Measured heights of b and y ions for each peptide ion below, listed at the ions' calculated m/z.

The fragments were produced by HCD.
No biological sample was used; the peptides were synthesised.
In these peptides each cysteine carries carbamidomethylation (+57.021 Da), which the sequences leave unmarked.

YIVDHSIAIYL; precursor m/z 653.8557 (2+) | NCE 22
[
(132.102 8%) [y1]
(277.155 7%) [b2]
(295.165 84%) [y2]
(376.223 1%) [b3]
(408.249 4%) [y3]
(450.235 5%) [b8++]
(479.286 1%) [y4]
(506.777 12%) [b9++]
(588.308 16%) [b10++]
(628.309 1%) [b5]
(715.341 1%) [b6]
(828.425 5%) [b7]
(899.462 28%) [b8]
(931.488 1%) [y8]
(1012.546 100%) [b9]
(1030.557 4%) [y9]
(1175.609 12%) [b10]
]

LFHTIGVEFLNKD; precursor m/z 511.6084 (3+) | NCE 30
[
(134.045 23%) [y1]
(245.137 15%) [y4++]
(261.160 16%) [b2]
(262.140 50%) [y2]
(318.671 27%) [y5++]
(376.183 100%) [y3]
(398.219 23%) [b3]
(449.245 17%) [b8++]
(489.267 78%) [y4]
(499.266 26%) [b4]
(612.350 13%) [b5]
(636.335 96%) [y5]
(636.343 96%) [b11++]
(669.372 96%) [b6]
(765.378 55%) [y6]
(768.440 42%) [b7]
(897.483 36%) [b8]
]

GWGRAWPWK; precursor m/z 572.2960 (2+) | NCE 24
[
(147.113 50%) [y1]
(229.119 3%) [b4++]
(244.108 12%) [b2]
(333.192 8%) [y2]
(406.204 37%) [b7++]
(430.245 84%) [y3]
(450.746 8%) [y7++]
(499.243 16%) [b8++]
(528.268 5%) [b5]
(616.324 4%) [y4]
(687.361 5%) [y5]
(714.347 100%) [b6]
(811.400 10%) [b7]
(900.484 18%) [y7]
(997.479 78%) [b8]
]

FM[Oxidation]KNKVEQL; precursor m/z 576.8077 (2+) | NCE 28
[
(132.102 8%) [y1]
(260.160 35%) [y2]
(295.111 51%) [b2]
(333.176 2%) [b5++]
(382.710 2%) [b6++]
(389.203 12%) [y3]
(423.206 7%) [b3]
(429.756 13%) [y7++]
(447.231 15%) [b7++]
(488.271 17%) [y4]
(503.273 46%) [y8++]
(511.260 96%) [b8++]
(537.249 10%) [b4]
(616.366 12%) [y5]
(665.344 15%) [b5]
(730.409 35%) [y6]
(764.412 30%) [b6]
(858.504 100%) [y7]
(893.455 44%) [b7]
(1021.514 7%) [b8]
]

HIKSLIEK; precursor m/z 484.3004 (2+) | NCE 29
[
(147.113 48%) [y1]
(251.150 79%) [b2]
(276.155 27%) [y2]
(290.184 2%) [b5++]
(346.726 2%) [b6++]
(379.245 3%) [b3]
(389.239 10%) [y3]
(411.248 3%) [b7++]
(466.277 2%) [b4]
(502.324 2%) [y4]
(579.361 12%) [b5]
(589.356 20%) [y5]
(692.445 25%) [b6]
(717.451 100%) [y6]
(830.535 38%) [y7]
]